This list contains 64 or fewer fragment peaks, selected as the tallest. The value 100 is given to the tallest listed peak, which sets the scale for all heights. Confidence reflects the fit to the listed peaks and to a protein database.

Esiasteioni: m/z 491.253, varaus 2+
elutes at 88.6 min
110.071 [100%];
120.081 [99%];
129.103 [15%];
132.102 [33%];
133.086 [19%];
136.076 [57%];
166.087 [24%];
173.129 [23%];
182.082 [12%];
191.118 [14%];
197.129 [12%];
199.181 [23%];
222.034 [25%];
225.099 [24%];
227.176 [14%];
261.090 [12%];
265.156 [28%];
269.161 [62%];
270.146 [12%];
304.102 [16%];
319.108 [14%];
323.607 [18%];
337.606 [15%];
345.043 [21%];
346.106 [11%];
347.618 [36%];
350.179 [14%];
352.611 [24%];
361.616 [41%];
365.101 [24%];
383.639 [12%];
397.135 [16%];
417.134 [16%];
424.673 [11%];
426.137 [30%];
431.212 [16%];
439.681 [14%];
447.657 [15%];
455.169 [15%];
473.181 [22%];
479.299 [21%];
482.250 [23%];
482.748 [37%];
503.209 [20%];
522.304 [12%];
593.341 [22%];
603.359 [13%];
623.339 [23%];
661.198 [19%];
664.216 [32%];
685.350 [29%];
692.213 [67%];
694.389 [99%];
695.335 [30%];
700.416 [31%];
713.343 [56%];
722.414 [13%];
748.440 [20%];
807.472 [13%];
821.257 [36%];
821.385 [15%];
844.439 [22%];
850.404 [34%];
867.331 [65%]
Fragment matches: 132.102 (y1) | 269.161 (y2) | 479.299 (y4) | 844.439 (y7) | 225.099 (b2) | 503.209 (b4) | 713.343 (b6) | 850.404 (b7) | 695.335 (b6-H2O) | 685.350 (a6) | 482.250 (precursor-H2O 2+) | 110.071 (imm H) | 120.081 (imm F)
Leading candidate: HSMFPLHL (firm)
Modified residues: none; Formula: C46H68N12O10S; Calculated mass: 980.4902 Da; Cleavages seen: 5 of 7; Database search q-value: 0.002

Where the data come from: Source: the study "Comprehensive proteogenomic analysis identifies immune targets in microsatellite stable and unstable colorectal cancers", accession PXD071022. The sample under study is from Homo sapiens. Sample details: material: primary tumor tissue (colon); clinical group: gastrointestinal stromal tumor; extract: HLA class I peptides (W6/32 immunoprecipitation). Which protease was used? None; the peptides were measured undigested. The instrument was Orbitrap Ascend.